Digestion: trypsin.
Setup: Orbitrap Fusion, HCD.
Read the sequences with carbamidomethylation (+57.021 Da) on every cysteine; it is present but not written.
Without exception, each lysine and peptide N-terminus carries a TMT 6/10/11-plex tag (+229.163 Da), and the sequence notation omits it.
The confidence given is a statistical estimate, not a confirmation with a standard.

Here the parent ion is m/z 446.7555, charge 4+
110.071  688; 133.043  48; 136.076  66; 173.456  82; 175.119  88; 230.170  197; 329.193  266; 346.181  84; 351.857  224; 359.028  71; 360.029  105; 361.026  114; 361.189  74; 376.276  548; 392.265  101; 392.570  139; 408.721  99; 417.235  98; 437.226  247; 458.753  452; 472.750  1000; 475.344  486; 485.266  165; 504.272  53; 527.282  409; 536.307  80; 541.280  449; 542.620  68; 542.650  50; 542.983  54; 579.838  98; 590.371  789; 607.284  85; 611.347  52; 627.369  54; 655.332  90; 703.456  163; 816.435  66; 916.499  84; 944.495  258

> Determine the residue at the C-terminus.
Lysine (K)

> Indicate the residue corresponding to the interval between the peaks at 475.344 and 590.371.
Gap: 115.027 | Match: aspartate (D) | Residue mass: 115.027

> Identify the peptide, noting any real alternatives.
RQNMGQHLDVK (99%)

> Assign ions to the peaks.
472.75 b6++, 590.37 y3+, 110.07 imm H, 376.28 y1+, 475.34 y2+, 541.28 b7++, 944.50 b6+, 437.23 b9+++, 230.17 tag ion, 703.46 y4+, 408.72 b5++, 655.33 b9++, 916.50 a6+, 361.19 b7+++, 816.44 b5+, 611.35 b3-NH3+

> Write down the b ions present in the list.
b5, b6, b7 and b9.